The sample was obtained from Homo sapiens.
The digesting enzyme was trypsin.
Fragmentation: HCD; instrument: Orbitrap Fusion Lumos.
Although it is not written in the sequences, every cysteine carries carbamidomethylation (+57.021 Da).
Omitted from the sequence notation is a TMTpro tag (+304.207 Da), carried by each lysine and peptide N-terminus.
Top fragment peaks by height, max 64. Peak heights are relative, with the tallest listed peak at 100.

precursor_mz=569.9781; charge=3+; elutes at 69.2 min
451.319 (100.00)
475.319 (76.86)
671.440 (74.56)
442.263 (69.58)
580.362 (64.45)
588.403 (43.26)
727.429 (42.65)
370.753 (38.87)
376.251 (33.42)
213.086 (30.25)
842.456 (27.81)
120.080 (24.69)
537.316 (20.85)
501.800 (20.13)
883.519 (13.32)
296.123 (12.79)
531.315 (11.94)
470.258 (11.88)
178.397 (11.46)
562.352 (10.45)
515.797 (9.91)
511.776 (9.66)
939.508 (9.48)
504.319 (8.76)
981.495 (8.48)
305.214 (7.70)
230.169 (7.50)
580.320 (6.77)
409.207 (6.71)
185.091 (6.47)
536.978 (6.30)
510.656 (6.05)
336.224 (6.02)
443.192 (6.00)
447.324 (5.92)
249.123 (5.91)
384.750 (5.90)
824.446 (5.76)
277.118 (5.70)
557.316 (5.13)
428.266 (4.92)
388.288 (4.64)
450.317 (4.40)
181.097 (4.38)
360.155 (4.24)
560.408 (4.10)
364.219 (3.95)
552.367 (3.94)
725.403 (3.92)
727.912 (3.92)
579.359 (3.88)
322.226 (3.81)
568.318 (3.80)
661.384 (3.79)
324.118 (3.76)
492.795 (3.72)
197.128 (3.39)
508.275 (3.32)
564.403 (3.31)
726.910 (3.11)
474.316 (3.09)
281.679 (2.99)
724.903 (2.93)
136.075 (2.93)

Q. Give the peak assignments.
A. 120.080 (immonium F) | 185.091 (internal PD-28) | 213.086 (internal PD) | 249.123 (internal FE-28) | 277.118 (internal FE) | 281.679 (y2-18^2+) | 305.214 (intact tag) | 360.155 (internal PDF) | 364.219 (y3^2+) | 376.251 (b1) | 447.324 (a2) | 451.319 (y1) | 470.258 (y5^2+) | 475.319 (b2) | 511.776 (y6-98^2+) | 537.316 (prec-98^3+) | 560.408 (a3) | 562.352 (y2-18) | 568.318 (y7-98^2+) | 580.362 (y2) | 588.403 (b3) | 671.440 (b4-98) | 727.429 (y3) | 824.446 (y4-18) | 842.456 (y4) | 883.519 (b6-98) | 939.508 (y5) | 981.495 (b6)

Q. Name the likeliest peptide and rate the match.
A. AVIT[Phospho]PDFEK - confident

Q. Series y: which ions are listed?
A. y1, y2, y3, y4 and y5.

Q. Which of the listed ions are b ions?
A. b1, b2, b3 and b6.